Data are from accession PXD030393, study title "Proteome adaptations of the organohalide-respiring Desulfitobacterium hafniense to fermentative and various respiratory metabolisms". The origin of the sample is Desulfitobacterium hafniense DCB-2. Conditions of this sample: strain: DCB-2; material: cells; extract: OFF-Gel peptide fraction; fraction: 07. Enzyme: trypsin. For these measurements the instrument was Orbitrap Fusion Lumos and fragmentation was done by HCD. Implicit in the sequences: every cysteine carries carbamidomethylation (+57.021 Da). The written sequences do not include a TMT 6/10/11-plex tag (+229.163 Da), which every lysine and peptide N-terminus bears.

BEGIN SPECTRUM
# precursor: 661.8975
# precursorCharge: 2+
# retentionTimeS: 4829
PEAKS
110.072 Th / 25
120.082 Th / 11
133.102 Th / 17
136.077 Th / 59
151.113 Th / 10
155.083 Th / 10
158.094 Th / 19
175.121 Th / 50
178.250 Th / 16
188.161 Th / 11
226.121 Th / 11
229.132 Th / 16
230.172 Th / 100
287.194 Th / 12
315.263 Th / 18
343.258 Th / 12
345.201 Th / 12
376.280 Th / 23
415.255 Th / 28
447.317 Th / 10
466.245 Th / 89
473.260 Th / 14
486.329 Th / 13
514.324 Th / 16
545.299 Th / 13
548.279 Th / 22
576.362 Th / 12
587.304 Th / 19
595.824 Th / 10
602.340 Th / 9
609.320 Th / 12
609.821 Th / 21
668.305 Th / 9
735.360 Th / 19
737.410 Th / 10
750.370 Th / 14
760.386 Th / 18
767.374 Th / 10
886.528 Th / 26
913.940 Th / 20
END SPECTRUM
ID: M[Dioxidation]INDVLK (confidence 0.25); or something else (confidence 0.75)
Peaks accounted for:
m/z 230.172: whole tag
m/z 376.280: y_1
m/z 735.360: b_4